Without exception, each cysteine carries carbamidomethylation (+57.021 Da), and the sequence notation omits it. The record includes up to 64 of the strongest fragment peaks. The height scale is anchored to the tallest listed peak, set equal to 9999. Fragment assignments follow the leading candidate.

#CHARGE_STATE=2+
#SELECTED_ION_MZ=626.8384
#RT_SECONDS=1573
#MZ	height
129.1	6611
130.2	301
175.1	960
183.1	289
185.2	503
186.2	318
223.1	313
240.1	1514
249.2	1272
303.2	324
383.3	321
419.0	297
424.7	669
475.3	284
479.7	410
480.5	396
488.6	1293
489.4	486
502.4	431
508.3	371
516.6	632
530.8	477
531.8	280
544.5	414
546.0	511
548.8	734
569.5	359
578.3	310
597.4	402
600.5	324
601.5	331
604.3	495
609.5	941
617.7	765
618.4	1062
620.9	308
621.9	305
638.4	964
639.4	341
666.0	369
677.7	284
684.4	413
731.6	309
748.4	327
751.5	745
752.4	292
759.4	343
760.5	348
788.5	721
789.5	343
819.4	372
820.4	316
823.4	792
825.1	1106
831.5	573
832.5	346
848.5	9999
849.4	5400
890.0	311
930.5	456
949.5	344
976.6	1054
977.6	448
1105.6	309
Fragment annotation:
175.1 → y1
475.3 → y4
638.4 → y5
751.5 → y6
848.5 → y7
424.7 → y7^2
976.6 → y8
488.6 → y8^2
1105.6 → y9
502.4 → b4
831.5 → y7-NH3
597.4 → b5-H2O
760.5 → b6-H2O
249.2 → a2
639.4 → y5 M+1
752.4 → y6 M+1
832.5 → y7-NH3 M+1
849.4 → y7 M+1
977.6 → y8 M+1
Peptide: FEKPIYNSVR, 99%
Modified residues: none; Precursor mass error: +0.9 ppm; Protein match: Methionine aminopeptidase 2B (MAP2B, Q56Y85); Location: 122-131; Organism: Arabidopsis thaliana

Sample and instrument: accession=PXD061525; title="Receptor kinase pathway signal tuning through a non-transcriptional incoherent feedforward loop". In terms of species, the sample is from Arabidopsis thaliana. Conditions of this sample: treatment: mock; material: seedlings; time: 2 h treatment; extract: anti-GFP immunoprecipitate, MAKR5 gel band 60-100 kDa. Peptides were generated by digestion with trypsin. The mass spectrometer was Orbitrap Fusion. MS2 resolution: low (0.5 m/z tolerance).